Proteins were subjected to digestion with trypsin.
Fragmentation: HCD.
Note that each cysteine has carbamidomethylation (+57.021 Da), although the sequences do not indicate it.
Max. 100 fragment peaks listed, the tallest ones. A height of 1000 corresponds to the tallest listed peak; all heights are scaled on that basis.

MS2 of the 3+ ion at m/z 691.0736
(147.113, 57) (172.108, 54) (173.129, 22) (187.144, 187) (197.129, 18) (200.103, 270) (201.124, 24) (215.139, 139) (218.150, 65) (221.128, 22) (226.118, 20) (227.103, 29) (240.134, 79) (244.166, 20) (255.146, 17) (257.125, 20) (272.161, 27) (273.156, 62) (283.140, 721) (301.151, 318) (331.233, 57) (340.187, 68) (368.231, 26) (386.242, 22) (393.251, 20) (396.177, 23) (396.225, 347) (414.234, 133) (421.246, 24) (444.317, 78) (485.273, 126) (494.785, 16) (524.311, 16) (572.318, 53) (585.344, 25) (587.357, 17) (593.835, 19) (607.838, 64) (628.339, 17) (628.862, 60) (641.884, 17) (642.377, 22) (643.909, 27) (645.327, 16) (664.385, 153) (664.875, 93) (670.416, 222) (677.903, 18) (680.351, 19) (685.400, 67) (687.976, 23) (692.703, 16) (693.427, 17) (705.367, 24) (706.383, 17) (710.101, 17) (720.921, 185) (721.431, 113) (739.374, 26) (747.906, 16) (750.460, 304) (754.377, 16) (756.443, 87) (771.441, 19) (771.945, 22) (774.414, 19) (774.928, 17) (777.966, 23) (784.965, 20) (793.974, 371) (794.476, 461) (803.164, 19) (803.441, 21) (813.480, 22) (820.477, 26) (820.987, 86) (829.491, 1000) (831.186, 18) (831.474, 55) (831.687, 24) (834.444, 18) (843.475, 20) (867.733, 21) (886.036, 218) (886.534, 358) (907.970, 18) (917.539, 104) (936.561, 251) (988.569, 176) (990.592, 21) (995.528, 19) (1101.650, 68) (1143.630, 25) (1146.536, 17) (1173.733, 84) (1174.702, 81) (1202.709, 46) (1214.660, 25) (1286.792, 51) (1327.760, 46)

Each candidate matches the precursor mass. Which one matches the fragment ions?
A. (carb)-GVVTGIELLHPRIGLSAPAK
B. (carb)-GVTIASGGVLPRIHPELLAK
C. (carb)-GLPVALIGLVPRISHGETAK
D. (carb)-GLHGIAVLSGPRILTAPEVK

Answer: B
Looking at matched b and y ions, we get 6 for A, 18 for B, 3 for C and 2 for D.

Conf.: near certain, 99%
What each peak is:
m/z 147.113: y1
m/z 172.108: a2
m/z 187.144: TI-28 internal
m/z 197.129: TI-18 internal
m/z 200.103: b2
m/z 201.124: y2-17
m/z 215.139: TI internal
m/z 218.150: y2
m/z 227.103: PE internal
m/z 272.161: IAS internal
m/z 273.156: a3
m/z 283.140: b3-18
m/z 301.151: b3
m/z 331.233: y3
m/z 340.187: PEL internal
m/z 386.242: a4
m/z 396.225: b4-18
m/z 414.234: b4
m/z 444.317: y4
m/z 485.273: b5
m/z 524.311: PELLA internal
m/z 587.357: y10^2
m/z 643.909: y11^2
m/z 670.416: y6
m/z 685.400: precursor-17^3
m/z 693.427: y12^2
m/z 750.460: y14^2
m/z 784.965: y15-18^2
m/z 793.974: y15^2
m/z 794.476: y15^2 13C
m/z 820.477: y16-18^2
m/z 820.987: y16-17^2
m/z 829.491: y16^2
m/z 886.036: y17^2
m/z 886.534: y17^2 13C
m/z 936.561: y18^2
m/z 1286.792: y11